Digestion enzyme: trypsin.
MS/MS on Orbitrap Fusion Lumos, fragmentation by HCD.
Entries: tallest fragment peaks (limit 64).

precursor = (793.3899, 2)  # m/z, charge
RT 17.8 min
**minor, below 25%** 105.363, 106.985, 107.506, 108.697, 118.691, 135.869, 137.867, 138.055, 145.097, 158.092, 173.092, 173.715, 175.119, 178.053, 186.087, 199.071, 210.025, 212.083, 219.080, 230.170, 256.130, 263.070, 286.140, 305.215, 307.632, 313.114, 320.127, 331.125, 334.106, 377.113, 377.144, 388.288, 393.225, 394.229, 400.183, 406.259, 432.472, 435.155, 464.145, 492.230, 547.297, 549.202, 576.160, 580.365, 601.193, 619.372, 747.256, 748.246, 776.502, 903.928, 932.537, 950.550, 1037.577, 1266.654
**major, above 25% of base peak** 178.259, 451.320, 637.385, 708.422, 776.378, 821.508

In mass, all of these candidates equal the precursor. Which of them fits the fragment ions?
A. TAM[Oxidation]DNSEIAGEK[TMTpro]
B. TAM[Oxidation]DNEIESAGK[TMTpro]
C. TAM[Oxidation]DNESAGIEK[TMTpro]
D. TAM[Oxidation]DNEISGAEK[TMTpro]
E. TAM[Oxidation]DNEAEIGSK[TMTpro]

A (TAM[Oxidation]DNSEIAGEK[TMTpro]). b and y ions matched to peaks: 12 for A, 7 for B, 9 for C, 9 for D and 7 for E.

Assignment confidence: high, 99%
Peak assignments: 451.320 -> y1 +K[TMTpro] | 580.365 -> y2 +E | 637.385 -> y3 +G | 708.422 -> y4 +A | 821.508 -> y5 +I | 950.550 -> y6 +E | 1037.577 -> y7 +S | 1266.654 -> y9 +DN | 173.092 -> b2 +TA | 320.127 -> b3 +M[Oxidation] | 435.155 -> b4 +D | 549.202 -> b5 +N | 619.372 -> y3-H2O | 932.537 -> y6-H2O | 256.130 -> b3-CH4SO | 747.256 -> b7-H2O | 748.246 -> b7-NH3 | 145.097 -> a2 | 219.080 -> int(AM[Oxidation]) | 263.070 -> int(M[Oxidation]D) | 313.114 -> int(NSE-H2O) | 331.125 -> int(NSE) | 334.106 -> int(AM[Oxidation]D) | 377.113 -> int(M[Oxidation]DN) | 464.145 -> int(M[Oxidation]DNS) | 305.215 -> tag ion